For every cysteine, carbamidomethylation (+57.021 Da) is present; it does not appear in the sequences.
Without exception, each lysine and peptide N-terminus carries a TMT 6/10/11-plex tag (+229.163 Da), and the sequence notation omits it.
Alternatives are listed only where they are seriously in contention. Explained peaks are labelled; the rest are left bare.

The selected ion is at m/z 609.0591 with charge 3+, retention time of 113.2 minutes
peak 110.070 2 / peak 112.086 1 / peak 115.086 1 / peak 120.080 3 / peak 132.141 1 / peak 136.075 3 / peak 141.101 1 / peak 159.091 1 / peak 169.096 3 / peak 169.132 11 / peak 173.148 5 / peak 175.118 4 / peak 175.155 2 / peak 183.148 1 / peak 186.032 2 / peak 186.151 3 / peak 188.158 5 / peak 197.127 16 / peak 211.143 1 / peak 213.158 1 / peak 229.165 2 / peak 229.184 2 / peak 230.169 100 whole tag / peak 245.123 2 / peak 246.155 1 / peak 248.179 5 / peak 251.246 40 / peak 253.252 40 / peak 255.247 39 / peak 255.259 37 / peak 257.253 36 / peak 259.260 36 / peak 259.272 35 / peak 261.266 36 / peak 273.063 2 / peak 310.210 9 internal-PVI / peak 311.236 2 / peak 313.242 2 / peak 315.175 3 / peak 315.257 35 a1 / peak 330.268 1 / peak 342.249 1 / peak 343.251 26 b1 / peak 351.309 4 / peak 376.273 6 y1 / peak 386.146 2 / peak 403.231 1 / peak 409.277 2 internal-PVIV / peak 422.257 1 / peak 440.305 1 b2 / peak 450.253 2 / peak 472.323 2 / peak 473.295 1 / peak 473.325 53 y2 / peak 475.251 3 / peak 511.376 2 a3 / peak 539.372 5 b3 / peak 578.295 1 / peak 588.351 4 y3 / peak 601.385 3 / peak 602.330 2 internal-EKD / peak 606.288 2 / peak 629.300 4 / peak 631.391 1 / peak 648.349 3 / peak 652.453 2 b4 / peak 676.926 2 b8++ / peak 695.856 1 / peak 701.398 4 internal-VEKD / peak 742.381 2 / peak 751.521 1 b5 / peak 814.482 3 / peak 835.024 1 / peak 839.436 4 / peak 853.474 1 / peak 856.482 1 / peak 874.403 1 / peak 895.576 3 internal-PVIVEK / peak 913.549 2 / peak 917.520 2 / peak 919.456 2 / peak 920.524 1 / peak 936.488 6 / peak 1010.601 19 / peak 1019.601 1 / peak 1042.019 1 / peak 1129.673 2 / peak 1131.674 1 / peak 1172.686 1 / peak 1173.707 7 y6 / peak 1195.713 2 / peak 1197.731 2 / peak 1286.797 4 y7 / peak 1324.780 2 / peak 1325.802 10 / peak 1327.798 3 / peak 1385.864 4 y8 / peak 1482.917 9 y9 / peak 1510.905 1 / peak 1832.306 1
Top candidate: IPVIVEKDPK, 0.99
Modifications: only the fixed ones | Matched intensity: 36%
Apparently also in the isolation window: MNMERPPIGYFSR/3 at m/z 609.64, with y1 175.118, b2 475.251, b3 606.288, y5 629.300, y6 742.381, y7 839.436, y8 936.488

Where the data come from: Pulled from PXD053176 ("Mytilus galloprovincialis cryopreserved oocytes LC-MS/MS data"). Species of origin: Mytilus galloprovincialis. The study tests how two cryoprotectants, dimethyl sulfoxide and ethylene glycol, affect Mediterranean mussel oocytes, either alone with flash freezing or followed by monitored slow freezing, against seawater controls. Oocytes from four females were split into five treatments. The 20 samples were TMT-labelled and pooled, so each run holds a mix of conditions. The sample: material: oocytes; multiplexed conditions: seawater control, DMSO 1.5 M, ethylene glycol 1.5 M, each cryoprotectant with flash freezing or monitored slow freezing; fraction: 7. The sample was digested using trypsin. The instrument used was LTQ Orbitrap Elite.